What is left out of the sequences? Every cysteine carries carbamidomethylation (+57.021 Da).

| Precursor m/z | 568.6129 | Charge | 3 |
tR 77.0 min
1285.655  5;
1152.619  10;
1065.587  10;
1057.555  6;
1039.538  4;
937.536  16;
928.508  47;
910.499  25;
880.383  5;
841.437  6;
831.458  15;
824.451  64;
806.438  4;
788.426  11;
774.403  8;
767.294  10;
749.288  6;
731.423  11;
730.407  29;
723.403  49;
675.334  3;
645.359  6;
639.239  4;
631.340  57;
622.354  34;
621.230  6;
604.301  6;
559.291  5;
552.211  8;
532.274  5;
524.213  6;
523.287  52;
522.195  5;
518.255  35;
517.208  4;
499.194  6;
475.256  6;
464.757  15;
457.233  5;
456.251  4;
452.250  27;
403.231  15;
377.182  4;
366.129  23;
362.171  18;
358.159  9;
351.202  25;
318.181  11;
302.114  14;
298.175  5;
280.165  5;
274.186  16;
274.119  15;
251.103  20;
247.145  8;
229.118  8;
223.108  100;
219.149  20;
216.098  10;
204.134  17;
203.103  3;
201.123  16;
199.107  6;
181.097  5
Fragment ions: {"204.134": "y2 +GK", "351.202": "y3 +F", "452.250": "y4 +T", "523.287": "y5 +A", "622.354": "y6 +V", "723.403": "y7 +T", "824.451": "y8 +T", "937.536": "y9 +I", "1065.587": "y10 +Q", "1152.619": "y11 +S", "251.103": "b2 +SY", "366.129": "b3 +D", "552.211": "b4 +W", "639.239": "b5 +S", "767.294": "b6 +Q", "880.383": "b7 +I", "806.438": "y8-H2O", "621.230": "b5-H2O", "749.288": "b6-H2O", "223.108": "a2", "524.213": "a4", "201.123": "internal-TV", "203.103": "internal-TT", "216.098": "internal-SQ", "274.119": "internal-WS", "302.114": "internal-DW", "377.182": "internal-ATFG"}
Call: SYDWSQITTVATFGK - 99%
Chemical formula: C78H114N18O25
Theoretical neutral mass: 1702.8203 Da
Precursor mass error: -2.0 ppm
Explained intensity: 55%
Cleavages seen: 12 of 14
Protein match: Di-N-acetylchitobiase (CTBS, Q01459)
Protein's organism: Homo sapiens
Neutral mass: 1702.817 Da
Stretches of unproven order: S1-Y2, G14-K15

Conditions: The biological source of the sample is Homo sapiens. Recorded for this sample: material: exosomes (extracellular vesicles) from AML blasts; clinical group: acute myeloid leukemia; method: LC-MS/MS, Q Exactive. The enzyme used for digestion was trypsin. Which fragmentation method? HCD.